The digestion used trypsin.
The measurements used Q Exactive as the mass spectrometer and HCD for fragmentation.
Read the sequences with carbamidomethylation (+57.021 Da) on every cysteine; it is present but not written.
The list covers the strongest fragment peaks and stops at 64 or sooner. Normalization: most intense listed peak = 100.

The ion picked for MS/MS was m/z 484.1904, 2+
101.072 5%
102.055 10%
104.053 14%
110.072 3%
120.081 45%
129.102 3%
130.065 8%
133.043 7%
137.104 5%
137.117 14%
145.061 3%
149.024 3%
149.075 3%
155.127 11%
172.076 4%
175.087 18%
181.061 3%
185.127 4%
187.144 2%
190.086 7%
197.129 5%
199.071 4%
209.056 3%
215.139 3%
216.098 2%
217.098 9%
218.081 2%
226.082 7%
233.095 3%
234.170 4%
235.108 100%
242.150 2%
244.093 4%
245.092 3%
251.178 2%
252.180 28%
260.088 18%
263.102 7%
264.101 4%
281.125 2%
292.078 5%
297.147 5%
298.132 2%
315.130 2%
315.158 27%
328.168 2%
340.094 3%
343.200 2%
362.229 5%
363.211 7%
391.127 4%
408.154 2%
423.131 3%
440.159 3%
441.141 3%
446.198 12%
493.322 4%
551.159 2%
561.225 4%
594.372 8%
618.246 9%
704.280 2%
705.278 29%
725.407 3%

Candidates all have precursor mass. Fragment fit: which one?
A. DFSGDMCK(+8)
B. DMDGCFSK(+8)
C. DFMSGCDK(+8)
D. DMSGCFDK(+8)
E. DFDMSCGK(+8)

A (DFSGDMCK(+8)). For the b and y ions, the match counts are 7 for A, 1 for B, 3 for C, 3 for D and 3 for E.

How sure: 99%
Peak identities: {"a2": 235.108, "Imm-F": 120.081, "y6": 705.278, "y2": 315.158, "internal-SGD": 260.088, "y1-H2O": 137.117, "Imm-M": 104.053, "y3": 446.198, "y1": 155.127, "y5": 618.246, "Imm-C(cam)": 133.043, "b2": 263.102, "internal-MC": 292.078, "y2-H2O": 297.147, "y4": 561.225, "internal-SGDM": 391.127, "b2-H2O": 245.092, "internal-SG": 145.061, "y2-NH3": 298.132}